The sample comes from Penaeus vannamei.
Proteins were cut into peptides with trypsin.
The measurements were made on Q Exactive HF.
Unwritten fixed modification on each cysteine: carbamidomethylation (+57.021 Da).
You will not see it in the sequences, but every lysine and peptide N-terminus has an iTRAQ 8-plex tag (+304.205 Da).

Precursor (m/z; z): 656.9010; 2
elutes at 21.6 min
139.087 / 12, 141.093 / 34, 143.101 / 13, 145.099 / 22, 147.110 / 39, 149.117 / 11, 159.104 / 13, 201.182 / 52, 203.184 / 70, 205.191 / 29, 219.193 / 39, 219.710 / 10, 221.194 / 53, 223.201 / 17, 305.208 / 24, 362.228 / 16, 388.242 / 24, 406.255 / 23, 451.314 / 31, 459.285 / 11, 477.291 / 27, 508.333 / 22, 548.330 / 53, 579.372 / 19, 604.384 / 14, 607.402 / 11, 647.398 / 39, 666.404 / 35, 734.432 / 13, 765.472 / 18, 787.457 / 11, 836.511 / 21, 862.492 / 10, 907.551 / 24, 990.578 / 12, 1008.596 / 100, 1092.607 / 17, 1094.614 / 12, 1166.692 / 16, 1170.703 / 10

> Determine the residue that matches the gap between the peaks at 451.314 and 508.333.
Gap: 57.019 | Match: glycine (G) | Residue mass: 57.021

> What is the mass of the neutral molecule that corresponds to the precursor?
Neutral mass: 1311.787 Da; formula: (m/z − 1.00728) × 2.

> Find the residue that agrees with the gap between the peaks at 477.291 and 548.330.
A difference of 71.039 is observed; it matches alanine (A), residue mass 71.037.

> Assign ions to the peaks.
m/z 451.314: y1
m/z 508.333: y2
m/z 579.372: y3
m/z 666.404: y4
m/z 765.472: y5
m/z 836.511: y6
m/z 907.551: y7
m/z 406.255: b1
m/z 477.291: b2
m/z 548.330: b3
m/z 647.398: b4
m/z 734.432: b5
m/z 862.492: b7
m/z 459.285: b2-H2O
m/z 787.457: b6-H2O
m/z 305.208: cleaved tag

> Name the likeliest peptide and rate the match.
* TAAVSAGK - 99%

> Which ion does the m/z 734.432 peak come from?
For m/z 734.432, the assignment is b5: the first 5 residues (TAAVS), charge 1+.